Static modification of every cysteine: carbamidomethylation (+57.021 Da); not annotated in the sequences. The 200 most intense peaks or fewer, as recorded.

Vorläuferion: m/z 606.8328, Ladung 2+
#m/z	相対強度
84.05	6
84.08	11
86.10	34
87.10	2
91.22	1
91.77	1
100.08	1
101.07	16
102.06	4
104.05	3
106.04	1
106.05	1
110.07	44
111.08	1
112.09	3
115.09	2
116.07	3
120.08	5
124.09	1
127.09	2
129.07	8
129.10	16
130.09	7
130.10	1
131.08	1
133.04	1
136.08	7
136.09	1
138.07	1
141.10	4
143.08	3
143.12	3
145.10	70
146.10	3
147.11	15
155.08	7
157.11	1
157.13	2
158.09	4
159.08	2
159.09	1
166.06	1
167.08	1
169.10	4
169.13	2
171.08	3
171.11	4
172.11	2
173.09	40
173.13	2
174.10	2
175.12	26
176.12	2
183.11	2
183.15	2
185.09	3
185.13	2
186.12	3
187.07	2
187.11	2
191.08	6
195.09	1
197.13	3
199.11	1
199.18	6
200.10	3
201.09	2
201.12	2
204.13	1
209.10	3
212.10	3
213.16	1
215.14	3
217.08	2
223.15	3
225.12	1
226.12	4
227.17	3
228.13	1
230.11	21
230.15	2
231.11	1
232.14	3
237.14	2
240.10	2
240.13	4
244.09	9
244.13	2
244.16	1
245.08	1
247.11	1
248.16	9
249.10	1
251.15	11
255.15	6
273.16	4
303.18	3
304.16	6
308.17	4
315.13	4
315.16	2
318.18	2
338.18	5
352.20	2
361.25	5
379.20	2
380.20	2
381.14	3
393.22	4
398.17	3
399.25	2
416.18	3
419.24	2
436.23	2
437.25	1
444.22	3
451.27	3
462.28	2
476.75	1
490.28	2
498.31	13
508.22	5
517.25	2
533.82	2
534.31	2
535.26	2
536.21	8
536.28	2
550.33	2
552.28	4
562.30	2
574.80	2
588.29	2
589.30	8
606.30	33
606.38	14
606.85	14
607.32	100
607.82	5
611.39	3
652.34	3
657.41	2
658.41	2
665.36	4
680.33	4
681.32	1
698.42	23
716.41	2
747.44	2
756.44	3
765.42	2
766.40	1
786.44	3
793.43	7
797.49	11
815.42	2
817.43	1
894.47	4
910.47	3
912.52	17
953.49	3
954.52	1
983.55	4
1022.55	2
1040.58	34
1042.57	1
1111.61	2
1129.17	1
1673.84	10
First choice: TAGADVSLHLTK, high, 99%
Mods: none
Chemical formula: C52H89N15O18
Calculated monoisotopic mass: 1211.6510 Da
Error: +0.0 ppm
Share of listed intensity explained: 51%
Cleavages seen: 11 of 11
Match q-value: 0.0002
Taxon: Streptomyces rimosus
Neutral mass: 1211.651 Da
Order taken from the database: none
What each peak is:
immonium K-NH3 84.08
immonium L/I 86.10
immonium L/I isotope 87.10
internal AG-CO 101.07
immonium H 110.07
immonium H isotope 111.08
internal AG 129.07
y1-H2O 129.10
y1-NH3 130.09
a2 145.10
a2 isotope 146.10
y1 147.11
b2-H2O 155.08
internal AD-CO 159.08
internal VS-H2O 169.10
b2 173.09
internal SL-CO 173.13
b2 isotope 174.10
internal SL-H2O 183.11
internal AD 187.07
internal VS 187.11
internal LT-H2O 197.13
internal AGA 200.10
internal SL 201.12
b3-H2O 212.10
internal LT 215.14
internal LH-CO 223.15
b3 230.11
y2-H2O 230.15
b3 isotope 231.11
internal GAD 244.09
y2 248.16
internal LH 251.15
internal AGAD 315.13
internal SLH 338.18
internal HLT 352.20
y3 361.25
b5-H2O 398.17
y7^2+ 399.25
b5 416.18
internal VSLH 437.25
internal SLHL 451.27
y4 498.31
y5 611.39
y6 698.42
y7 797.49
y8 912.52
y9 983.55
y10 1040.58
y11 1111.61

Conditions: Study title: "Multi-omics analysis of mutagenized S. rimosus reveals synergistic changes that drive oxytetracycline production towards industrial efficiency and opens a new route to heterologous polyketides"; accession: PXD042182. Species: Streptomyces rimosus subsp. rimosus. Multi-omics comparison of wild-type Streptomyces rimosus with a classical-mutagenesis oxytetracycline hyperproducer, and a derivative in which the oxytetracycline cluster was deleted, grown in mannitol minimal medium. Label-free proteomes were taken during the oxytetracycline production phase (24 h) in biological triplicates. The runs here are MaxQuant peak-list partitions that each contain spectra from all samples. Sample conditions: material: cells. Digested with trypsin. Spectra were acquired on Q Exactive HF. The software merged each recognised isotope cluster into one peak at charge 1.